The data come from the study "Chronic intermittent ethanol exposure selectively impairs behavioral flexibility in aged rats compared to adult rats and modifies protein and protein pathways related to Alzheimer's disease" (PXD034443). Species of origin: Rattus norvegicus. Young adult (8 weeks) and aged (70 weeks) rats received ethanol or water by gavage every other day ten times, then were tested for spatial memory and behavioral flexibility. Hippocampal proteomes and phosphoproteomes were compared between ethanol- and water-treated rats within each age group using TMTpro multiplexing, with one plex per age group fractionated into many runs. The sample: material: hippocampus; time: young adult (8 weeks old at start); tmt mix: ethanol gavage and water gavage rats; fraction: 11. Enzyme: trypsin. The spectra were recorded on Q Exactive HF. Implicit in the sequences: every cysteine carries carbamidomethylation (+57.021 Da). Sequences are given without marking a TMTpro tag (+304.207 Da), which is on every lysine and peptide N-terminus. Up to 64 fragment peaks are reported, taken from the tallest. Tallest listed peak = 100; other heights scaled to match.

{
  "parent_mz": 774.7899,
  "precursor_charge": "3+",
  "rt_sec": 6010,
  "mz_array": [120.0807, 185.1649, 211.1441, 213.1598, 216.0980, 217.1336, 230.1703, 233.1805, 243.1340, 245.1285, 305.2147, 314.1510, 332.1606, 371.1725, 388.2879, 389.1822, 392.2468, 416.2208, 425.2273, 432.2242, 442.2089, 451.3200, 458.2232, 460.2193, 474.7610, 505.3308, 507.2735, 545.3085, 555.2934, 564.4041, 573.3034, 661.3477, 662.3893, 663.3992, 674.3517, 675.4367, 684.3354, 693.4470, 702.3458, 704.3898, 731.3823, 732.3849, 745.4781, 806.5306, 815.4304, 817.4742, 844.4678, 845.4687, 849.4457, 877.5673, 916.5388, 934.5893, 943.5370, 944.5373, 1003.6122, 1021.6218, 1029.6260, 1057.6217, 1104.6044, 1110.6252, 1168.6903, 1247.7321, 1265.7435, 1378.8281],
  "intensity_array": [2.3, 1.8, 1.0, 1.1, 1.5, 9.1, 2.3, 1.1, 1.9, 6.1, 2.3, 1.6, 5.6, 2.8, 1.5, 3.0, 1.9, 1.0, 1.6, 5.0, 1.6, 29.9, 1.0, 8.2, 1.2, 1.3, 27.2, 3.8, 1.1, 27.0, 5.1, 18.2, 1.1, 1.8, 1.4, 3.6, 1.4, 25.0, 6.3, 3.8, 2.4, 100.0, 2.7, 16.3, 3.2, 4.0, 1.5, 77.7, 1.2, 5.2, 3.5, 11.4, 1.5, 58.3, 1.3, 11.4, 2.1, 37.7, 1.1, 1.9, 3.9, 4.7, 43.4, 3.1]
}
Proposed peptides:
1. SDPGALVIPFSGALELK: very high
Modifications: only the fixed ones
Elemental formula: C95[13C]14H178N20[15N]4O30
Calculated mass: 2321.3492 Da
Mass error: -0.6 ppm
Share of listed intensity explained: 92%
Bonds covered: 15 of 16
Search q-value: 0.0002
From protein: Obg-like ATPase 1 (Ola1, A0JPJ7)
Precursor neutral mass: 2321.348 Da
Residues whose order the peaks leave open: P3-G4
Assignments:
ion	m/z
b5	732.38
b6	845.47
b7	944.54
y9	1265.74
b8	1057.62
y1	451.32
b2	507.27
y2	564.40
y3	693.45
b4	661.35
y4	806.53
y7	1021.62
y6	934.59
int PF-CO	217.13
int PFSGA	460.22
int PF	245.13
int PFS	332.16
y5	877.57
int PFSGAL	573.30
y9-H2O	1247.73
a6	817.47
y8	1168.69
a5	704.39
y3-H2O	675.44
a7	916.54
y10	1378.83
int PFSG	389.18
immonium F	120.08
tag ion	305.21
a8	1029.63
b1	392.25
int LE	243.13
int LV-CO	185.16
int PFS-H2O	314.15
int SGA	216.10
y7-H2O	1003.61
int LV	213.16
int IP	211.14